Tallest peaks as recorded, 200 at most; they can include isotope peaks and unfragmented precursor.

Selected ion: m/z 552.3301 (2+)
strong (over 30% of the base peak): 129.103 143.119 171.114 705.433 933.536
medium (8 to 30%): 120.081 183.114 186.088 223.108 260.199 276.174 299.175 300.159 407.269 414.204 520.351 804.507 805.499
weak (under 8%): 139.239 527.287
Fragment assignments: y2 +KL at 260.20, y3 +F at 407.27, y4 +I at 520.35, y6 +GQ at 705.43, y7 +V at 804.51, y8 +E at 933.54, b2 +GI at 171.11, b3 +E at 300.16, a2 at 143.12, int. GQ at 186.09, int. FK at 276.17, int. GQI at 299.18, int. EVGQ at 414.20, imm. F at 120.08
Assignment: GIEVGQIFKL
Estimated probability: 99%
Not ruled out: none close
Modified residues: none
Precursor mass error: +6.3 ppm
Explained intensity: 83%
Bonds covered: 6 of 9
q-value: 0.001
Peptide ends: one end was not made by the enzyme
Order not shown by the fragments: G1-I2, G5-Q6, K9-L10

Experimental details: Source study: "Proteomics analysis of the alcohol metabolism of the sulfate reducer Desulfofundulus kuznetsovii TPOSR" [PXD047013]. Sampled organism(s): Desulfofundulus sp. TPOSR. Sample details: strain: TPOSR (DSM 110707); genome: GCF_011393055.1; material: cells; treatment: methanol (20 mM) as electron donor; time: mid-exponential phase. Digestion was done with trypsin. The spectra come from Orbitrap Exploris 480, and fragmentation was by HCD.